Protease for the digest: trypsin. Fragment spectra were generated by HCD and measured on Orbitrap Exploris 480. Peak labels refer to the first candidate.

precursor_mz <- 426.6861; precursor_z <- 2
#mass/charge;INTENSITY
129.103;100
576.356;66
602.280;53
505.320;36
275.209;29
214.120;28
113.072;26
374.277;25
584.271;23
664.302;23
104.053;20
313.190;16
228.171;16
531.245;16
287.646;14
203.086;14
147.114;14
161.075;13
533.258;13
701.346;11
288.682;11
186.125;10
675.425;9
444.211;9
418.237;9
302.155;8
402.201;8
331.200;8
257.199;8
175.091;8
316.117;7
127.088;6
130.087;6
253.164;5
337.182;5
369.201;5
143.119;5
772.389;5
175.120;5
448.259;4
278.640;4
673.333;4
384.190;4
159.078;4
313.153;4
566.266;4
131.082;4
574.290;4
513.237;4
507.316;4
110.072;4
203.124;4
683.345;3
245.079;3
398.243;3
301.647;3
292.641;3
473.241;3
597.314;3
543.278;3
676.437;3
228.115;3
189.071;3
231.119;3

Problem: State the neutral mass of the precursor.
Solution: By the relation M = (m/z − 1.00728) × 2, M is 851.358 Da.

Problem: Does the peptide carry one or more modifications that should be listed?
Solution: No reportable modification.

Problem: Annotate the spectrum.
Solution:
- 147.114: y1
- 331.200: y3
- 418.237: y4
- 533.258: y5
- 664.302: y6
- 189.071: b2
- 129.103: y1-18
- 130.087: y1-17
- 313.190: y3-18
- 161.075: a2
- 104.053: imm. M

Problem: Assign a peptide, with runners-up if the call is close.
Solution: GMMDSPSK
Assignment confidence: very high
Likely also present: GTKDEAVAMVKK, 3+, precursor 426.24. Ions: b2 159.078, y2 275.209, y3 374.277, b4 402.201, y4 505.320, b5 531.245, y5 576.356, b6 602.280, y6 675.425, b8 772.389